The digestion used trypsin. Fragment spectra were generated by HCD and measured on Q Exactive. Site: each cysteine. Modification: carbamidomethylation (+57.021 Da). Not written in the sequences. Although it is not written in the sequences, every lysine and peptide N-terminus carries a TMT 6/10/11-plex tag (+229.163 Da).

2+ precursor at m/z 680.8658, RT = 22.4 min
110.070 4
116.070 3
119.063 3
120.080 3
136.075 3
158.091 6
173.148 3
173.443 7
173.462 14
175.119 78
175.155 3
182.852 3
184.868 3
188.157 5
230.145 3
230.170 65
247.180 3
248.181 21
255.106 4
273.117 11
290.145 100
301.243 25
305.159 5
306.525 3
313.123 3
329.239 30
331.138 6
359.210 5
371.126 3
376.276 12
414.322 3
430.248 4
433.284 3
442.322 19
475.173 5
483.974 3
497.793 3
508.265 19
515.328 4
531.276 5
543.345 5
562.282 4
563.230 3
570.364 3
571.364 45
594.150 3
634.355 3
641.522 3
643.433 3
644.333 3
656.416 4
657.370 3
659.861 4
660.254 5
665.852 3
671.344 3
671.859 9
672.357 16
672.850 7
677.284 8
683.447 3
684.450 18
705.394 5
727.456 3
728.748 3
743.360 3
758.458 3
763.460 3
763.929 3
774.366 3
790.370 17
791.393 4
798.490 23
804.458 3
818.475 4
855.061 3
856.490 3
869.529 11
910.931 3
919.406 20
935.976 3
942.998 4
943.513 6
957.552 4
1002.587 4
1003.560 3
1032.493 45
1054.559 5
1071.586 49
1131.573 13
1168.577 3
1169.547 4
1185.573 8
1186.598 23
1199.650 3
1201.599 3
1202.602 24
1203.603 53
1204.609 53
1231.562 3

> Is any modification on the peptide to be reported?
No modifications to list.

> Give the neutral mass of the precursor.
From (m/z − 1.00728) × 2 we get 1359.717 Da.

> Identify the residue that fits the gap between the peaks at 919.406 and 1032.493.
The step is 113.087; leucine or isoleucine (L/I) has residue mass 113.084 and matches it.

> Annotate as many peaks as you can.
y2 = 290.145 | y1 = 175.119 | intact tag = 230.170 | b8 = 1071.586 | y9 = 1032.493 | b3 = 571.364 | b1 = 329.239 | a1 = 301.243 | b5 = 798.490 | y8 = 919.406 | b2 = 442.322 | b4 = 684.450 | y7 = 790.370 | parent-NH3²⁺ = 672.357 | b6 = 869.529 | y2-NH3 = 273.117 | parent-H2O²⁺ = 671.859 | y6 = 677.284 | y1-NH3 = 158.091 | b8-NH3 = 1054.559 | y6-NH3 = 660.254 | y4-NH3 = 475.173

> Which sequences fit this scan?
* VLELNASDDR | 99%
Probably co-isolated: EALLAEEK, 2+, precursor 680.91. Ions: y1 = 376.276 | b2 = 430.248 | y3 = 634.355 | b4 = 656.416 | y4 = 705.394 | b5 = 727.456 | y5 = 818.475 | b6 = 856.490